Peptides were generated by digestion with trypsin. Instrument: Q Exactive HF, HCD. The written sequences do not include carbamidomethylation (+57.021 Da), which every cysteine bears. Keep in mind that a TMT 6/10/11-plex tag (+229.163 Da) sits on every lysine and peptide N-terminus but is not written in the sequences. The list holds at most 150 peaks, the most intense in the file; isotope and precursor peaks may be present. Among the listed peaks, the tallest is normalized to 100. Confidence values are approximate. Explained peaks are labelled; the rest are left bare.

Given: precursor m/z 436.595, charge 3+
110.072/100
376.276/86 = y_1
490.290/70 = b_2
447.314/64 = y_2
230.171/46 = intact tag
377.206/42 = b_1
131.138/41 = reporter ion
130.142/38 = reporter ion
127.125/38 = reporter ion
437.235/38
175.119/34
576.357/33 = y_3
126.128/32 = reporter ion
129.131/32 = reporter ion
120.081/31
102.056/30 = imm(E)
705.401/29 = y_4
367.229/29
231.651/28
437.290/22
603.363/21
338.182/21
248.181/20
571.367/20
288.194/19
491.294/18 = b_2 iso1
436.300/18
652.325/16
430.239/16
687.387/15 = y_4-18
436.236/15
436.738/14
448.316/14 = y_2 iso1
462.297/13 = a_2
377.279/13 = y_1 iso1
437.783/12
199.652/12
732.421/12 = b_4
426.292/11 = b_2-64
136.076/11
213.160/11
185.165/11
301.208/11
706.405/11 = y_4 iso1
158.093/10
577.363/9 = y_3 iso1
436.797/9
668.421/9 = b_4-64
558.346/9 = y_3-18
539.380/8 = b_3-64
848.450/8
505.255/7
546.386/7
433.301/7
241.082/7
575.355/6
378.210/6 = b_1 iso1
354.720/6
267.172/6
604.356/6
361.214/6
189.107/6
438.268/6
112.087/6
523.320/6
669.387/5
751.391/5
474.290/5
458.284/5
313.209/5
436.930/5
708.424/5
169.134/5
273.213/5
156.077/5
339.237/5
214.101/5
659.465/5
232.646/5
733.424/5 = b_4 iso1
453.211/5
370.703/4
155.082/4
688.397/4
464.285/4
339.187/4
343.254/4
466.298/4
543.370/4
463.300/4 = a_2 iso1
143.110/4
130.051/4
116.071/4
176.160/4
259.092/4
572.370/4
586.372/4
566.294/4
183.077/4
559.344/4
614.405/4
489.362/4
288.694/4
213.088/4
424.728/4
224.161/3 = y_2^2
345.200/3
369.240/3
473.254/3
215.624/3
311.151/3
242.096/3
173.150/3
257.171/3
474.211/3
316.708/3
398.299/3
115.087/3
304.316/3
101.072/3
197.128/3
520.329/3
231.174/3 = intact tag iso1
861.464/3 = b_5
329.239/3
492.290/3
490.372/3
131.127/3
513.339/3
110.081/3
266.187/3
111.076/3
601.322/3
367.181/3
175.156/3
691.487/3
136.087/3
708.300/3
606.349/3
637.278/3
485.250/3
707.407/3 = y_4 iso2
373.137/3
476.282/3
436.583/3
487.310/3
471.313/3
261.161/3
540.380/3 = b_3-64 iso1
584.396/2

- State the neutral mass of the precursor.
  1306.763 Da, obtained as 3 × (m/z − 1.00728).

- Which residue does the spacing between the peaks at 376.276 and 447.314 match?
  The gap equals 71.038 and corresponds to alanine (A), which has a residue mass of 71.037.

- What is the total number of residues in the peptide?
  Peptide length = 7 residues.

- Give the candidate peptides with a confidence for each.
    M[+15.9949]IIEEAK (firm)

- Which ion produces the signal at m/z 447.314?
  The ion observed at m/z 447.314 is y_2. It represents the last 2 residues (AK), charge 1+.

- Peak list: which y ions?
  y1, y2, y3 and y4.

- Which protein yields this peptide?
  T-complex protein 1 subunit epsilon (Cct5, Q68FQ0), residues 393 to 399.